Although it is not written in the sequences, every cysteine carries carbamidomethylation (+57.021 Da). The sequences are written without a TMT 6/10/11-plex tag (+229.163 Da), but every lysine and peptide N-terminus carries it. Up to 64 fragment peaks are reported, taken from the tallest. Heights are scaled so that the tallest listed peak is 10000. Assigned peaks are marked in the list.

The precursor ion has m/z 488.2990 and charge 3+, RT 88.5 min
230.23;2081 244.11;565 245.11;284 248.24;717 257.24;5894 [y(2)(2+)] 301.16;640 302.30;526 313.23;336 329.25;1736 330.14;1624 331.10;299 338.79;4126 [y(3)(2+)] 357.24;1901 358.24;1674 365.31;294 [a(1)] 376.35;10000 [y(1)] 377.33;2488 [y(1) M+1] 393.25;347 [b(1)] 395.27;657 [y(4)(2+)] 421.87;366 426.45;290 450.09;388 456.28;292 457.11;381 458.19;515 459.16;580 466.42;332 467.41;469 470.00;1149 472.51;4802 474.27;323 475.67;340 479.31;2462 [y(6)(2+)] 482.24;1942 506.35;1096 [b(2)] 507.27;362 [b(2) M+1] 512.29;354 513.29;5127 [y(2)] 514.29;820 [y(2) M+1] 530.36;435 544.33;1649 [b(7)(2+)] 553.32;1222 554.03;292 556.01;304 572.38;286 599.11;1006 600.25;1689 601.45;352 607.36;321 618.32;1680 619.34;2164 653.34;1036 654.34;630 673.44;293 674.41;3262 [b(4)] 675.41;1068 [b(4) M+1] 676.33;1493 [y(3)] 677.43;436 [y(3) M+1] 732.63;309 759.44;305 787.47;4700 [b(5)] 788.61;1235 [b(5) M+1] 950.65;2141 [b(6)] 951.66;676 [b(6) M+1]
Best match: YIPALYHK, probability 0.99
Modified residues: only the fixed ones
Elemental formula: C66[13C]8H113N13[15N]2O15
Monoisotopic mass: 1461.8750 Da
Precursor mass error: +0.1 ppm
Matched intensity: 57%
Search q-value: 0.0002
Protein's organism: Paratrimastix pyriformis
Precursor neutral mass: 1461.875 Da
Residues the ladder does not order: P3-A4

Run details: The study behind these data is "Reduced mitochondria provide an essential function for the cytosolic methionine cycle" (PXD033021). Organism of origin: Paratrimastix pyriformis. The digestion used trypsin. Setup: Orbitrap Fusion, CID. Fragments were measured at unit resolution, so match them within 0.5 m/z.